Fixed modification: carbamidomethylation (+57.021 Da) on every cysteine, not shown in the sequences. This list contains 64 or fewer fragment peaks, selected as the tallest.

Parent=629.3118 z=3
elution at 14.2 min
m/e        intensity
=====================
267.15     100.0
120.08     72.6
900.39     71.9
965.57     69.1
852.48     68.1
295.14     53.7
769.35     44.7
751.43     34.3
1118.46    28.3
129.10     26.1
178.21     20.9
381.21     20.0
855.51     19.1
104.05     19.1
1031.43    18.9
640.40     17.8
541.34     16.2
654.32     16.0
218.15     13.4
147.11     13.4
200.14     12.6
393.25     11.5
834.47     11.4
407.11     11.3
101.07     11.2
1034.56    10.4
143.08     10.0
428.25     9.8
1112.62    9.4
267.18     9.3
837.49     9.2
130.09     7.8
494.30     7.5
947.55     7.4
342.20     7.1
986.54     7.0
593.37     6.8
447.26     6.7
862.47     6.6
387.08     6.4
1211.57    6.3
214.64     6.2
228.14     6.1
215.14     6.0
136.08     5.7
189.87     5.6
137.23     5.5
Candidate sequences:
1) AKLDLVQSMMDCLYAK	very high, 99%
Chemical formula: C81H136N20O25S3
Monoisotopic mass: 1884.9148 Da
Precursor mass error: -0.6 ppm
Intensity explained: 45%
Cleavages seen: 13 of 15
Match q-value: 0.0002
Neutral mass: 1884.914 Da
Annotation:
101.07: imm Q
104.05: imm M
129.10: y1-H2O
130.09: y1-NH3
136.08: imm Y
147.11: y1
200.14: b2
218.15: y2
228.14: VQ internal
342.20: LDL internal
381.21: y3
407.11: MDC internal
428.25: b4
494.30: y4
541.34: b5
640.40: b6
654.32: y5
751.43: b7-NH3
769.35: y6
837.49: b8-H2O
900.39: y7
986.54: b9
1031.43: y8
1118.46: y9

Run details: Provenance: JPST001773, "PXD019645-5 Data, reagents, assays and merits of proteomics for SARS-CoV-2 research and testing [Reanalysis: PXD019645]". Protease for the digest: trypsin. Data were collected on Orbitrap Fusion Lumos.